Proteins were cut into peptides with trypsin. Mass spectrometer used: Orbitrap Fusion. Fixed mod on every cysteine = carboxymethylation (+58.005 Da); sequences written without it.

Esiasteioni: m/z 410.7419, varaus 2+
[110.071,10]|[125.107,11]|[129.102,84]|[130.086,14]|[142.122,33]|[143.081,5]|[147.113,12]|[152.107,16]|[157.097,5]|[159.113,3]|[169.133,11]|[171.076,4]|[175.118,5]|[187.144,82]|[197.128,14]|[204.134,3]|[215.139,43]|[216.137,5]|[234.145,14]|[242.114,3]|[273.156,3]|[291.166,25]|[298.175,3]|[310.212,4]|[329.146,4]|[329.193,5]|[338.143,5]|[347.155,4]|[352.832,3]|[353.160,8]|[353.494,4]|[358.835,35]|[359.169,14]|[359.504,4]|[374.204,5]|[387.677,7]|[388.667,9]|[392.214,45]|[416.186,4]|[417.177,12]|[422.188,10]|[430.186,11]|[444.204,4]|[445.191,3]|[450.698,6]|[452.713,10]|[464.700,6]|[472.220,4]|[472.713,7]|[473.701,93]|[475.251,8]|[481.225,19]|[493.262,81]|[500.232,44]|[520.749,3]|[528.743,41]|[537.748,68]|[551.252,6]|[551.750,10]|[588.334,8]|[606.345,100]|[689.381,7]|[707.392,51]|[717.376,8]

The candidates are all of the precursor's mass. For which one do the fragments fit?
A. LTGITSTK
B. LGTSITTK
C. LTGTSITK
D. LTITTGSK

Choice D (LTITTGSK).

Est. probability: 0.99
Labelled peaks:
129.102 y1-H2O
130.086 y1-NH3
147.113 y1
187.144 a2
197.128 b2-H2O
215.139 b2
216.137 y2-H2O
234.145 y2
273.156 y3-H2O
291.166 y3
310.212 b3-H2O
347.155 internal TTGS
374.204 y4-H2O
392.214 y4
475.251 y5-H2O
493.262 y5
588.334 y6-H2O
606.345 y6
689.381 y7-H2O
707.392 y7